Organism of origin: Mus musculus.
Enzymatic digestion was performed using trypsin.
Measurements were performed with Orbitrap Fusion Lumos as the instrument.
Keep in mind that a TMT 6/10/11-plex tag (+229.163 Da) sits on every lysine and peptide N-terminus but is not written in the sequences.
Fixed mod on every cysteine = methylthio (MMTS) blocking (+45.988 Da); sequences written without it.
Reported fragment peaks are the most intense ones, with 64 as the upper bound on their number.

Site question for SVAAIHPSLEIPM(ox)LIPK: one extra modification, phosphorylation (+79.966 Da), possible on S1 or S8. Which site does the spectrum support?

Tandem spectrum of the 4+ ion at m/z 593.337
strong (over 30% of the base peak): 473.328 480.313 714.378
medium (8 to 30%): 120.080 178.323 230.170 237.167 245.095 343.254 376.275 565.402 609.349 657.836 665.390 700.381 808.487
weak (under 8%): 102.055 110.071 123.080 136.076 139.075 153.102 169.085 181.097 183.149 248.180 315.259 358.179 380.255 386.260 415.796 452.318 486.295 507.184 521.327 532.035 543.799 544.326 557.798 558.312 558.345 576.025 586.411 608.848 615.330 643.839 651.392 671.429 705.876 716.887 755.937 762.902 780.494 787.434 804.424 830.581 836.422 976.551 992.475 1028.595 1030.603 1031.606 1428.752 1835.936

The site that agrees with b_4 at 558.345, b_5 at 671.429 and b_6 at 808.487 is S8 and not S1. The site is S8, and the peptide is written SVAAIHPS(ph)LEIPM(ox)LIPK.

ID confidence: 99%
Explained peaks: 102.06 -> immonium E; 110.07 -> immonium H; 230.17 -> cleaved tag; 237.17 -> y_2 2+; 245.10 -> internal PM(ox); 358.18 -> internal IPM(ox); 376.28 -> y_1; 473.33 -> y_2; 507.18 -> internal PS(ph)LE; 544.33 -> b_9-H3PO4 2+; 558.35 -> b_4; 586.41 -> y_3; 608.85 -> b_10-H3PO4 2+; 609.35 -> b_10-H3PO4 2+ iso1; 657.84 -> b_10 2+; 665.39 -> b_11-H3PO4 2+; 671.43 -> b_5; 714.38 -> b_11 2+; 762.90 -> b_12 2+; 780.49 -> a_6; 787.43 -> b_13-H3PO4 2+; 808.49 -> b_6; 836.42 -> b_13 2+